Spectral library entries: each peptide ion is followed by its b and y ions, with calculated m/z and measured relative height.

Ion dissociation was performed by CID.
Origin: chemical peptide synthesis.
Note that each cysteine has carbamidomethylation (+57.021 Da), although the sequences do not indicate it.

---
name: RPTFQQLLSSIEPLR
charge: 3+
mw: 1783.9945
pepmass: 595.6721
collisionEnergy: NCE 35
mz_array: [175.119,193.132,254.161,288.203,314.195,315.672,355.209,357.711,379.701,385.256,401.227,436.243,457.769,492.785,502.277,514.298,514.311,536.301,578.340,579.817,627.382,630.336,636.359,700.880,714.414,749.407,758.394,766.428,801.446,805.949,871.478,914.531,984.562,1027.615,1071.595,1158.627,1271.711]
intensity_array: [1,1,1,1,2,1,1,2,4,27,8,31,5,97,2,72,72,31,10,20,100,2,20,50,21,1,7,3,47,8,11,11,7,2,1,1,1]
ann: ["y1","y3++","b2","y2","y5++","b5++","b3","y6++","b6++","y3","y7++","b7++","y8++","b8++","b4","y4","y9++","b9++","y10++","b10++","y5","b5","b11++","b12++","y6","b13++","b6","y13++","y7","b14++","b7","y8","b8","y9","b9","b10","b11"]

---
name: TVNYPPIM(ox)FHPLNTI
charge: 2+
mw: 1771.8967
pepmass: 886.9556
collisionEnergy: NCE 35
mz_array: [315.166,347.193,421.232,460.277,478.230,494.750,551.292,557.329,575.282,599.818,648.344,657.321,672.335,694.388,713.863,729.876,770.884,785.419,786.898,821.408,836.432,841.457,932.455,988.492,1079.523,1101.576,1198.629,1216.582,1295.682,1313.635,1426.719,1458.745,1540.762,1572.788]
intensity_array: [7,1,1,2,17,1,1,5,2,1,44,1,1,3,1,14,2,6,21,5,1,5,2,14,2,1,12,3,100,1,1,5,1,2]
ann: ["b3","y3","y7++","y4","b4","y8++","y9++","y5","b5","y10++","y11++","b11++","b6","y6","b12++","y12++","b13++","b7","y13++","b14++","y14++","y7","b8","y8","b9","y9","y10","b10","y11","b11","b12","y12","b13","y13"]

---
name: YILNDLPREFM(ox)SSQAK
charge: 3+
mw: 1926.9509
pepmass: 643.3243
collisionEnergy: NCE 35
mz_array: [217.124,277.155,334.158,346.208,390.239,433.241,472.213,493.277,504.282,520.273,550.264,598.790,619.309,631.332,655.332,667.308,712.846,732.393,748.366,769.867,814.376,826.409,829.445,855.911,882.951,891.430,943.419,985.547,1114.589,1424.684]
intensity_array: [1,8,1,1,1,1,1,1,1,1,1,14,2,2,7,1,7,1,1,19,1,100,1,1,3,1,1,1,1,1]
ann: ["y4++","b2","y6++","y3","b3","y4","y8++","b8++","b4","y5","y9++","y10++","b5","b10++","y11++","y6","y12++","b6","b12++","y13++","y7","y14++","b7","b14++","y15++","b15++","y8","b8","b9","y12"]